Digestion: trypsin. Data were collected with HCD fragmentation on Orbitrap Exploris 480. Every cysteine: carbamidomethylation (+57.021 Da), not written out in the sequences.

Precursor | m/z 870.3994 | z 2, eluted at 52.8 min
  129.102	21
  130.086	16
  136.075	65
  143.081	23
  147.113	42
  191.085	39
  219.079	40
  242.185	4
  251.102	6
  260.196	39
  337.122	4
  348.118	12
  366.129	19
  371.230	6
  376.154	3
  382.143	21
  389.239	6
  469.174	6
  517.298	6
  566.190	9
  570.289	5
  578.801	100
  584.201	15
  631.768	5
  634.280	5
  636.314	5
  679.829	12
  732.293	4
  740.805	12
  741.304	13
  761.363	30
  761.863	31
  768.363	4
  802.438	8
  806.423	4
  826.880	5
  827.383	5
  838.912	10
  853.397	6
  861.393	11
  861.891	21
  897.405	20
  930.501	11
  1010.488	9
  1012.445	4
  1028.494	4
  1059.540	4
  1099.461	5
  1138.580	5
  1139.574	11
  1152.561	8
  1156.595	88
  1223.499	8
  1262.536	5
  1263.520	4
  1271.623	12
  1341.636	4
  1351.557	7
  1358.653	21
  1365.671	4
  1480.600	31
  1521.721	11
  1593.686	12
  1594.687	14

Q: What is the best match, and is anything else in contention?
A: SMYSDPEQREQEIK [0.99]

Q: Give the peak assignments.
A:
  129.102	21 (y1-H2O)
  130.086	16 (y1-NH3)
  136.075	65 (immonium Y)
  143.081	23 (unassigned)
  147.113	42 (y1)
  191.085	39 (a2)
  219.079	40 (b2)
  242.185	4 (y2-H2O)
  251.102	6 (YS internal)
  260.196	39 (y2)
  337.122	4 (unassigned)
  348.118	12 (YSD-H2O internal)
  366.129	19 (YSD internal)
  371.230	6 (y3-H2O)
  376.154	3 (unassigned)
  382.143	21 (b3)
  389.239	6 (y3)
  469.174	6 (b4)
  517.298	6 (y4)
  566.190	9 (b5-H2O)
  570.289	5 (y9-NH3(2+))
  578.801	100 (y9(2+))
  584.201	15 (b5)
  631.768	5 (unassigned)
  634.280	5 (unassigned)
  636.314	5 (y10(2+))
  679.829	12 (y11(2+))
  732.293	4 (b12-NH3(2+))
  740.805	12 (b12(2+))
  741.304	13 (b12(2+)+i)
  761.363	30 (y12(2+))
  761.863	31 (y12(2+)+i)
  768.363	4 (PEQREQ internal)
  802.438	8 (y6)
  806.423	4 (unassigned)
  826.880	5 (y13(2+))
  827.383	5 (y13(2+)+i)
  838.912	10 (unassigned)
  853.397	6 (unassigned)
  861.393	11 (precursor-H2O(2+))
  861.891	21 (precursor-NH3(2+))
  897.405	20 (unassigned)
  930.501	11 (y7)
  1010.488	9 (unassigned)
  1012.445	4 (unassigned)
  1028.494	4 (unassigned)
  1059.540	4 (y8)
  1099.461	5 (unassigned)
  1138.580	5 (y9-H2O)
  1139.574	11 (y9-NH3)
  1152.561	8 (unassigned)
  1156.595	88 (y9)
  1223.499	8 (b10)
  1262.536	5 (unassigned)
  1263.520	4 (unassigned)
  1271.623	12 (y10)
  1341.636	4 (y11-NH3)
  1351.557	7 (b11)
  1358.653	21 (y11)
  1365.671	4 (unassigned)
  1480.600	31 (b12)
  1521.721	11 (y12)
  1593.686	12 (b13)
  1594.687	14 (b13+i)

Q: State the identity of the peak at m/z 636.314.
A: The peak at m/z 636.314 is y10(2+): the last 10 residues (DPEQREQEIK), charge 2+.

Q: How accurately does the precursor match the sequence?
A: Error +0.6 ppm vs. calculated m/z 870.3989.

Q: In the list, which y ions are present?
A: y1, y2, y3, y4, y6, y7, y8, y9, y10, y11, y12 and y13.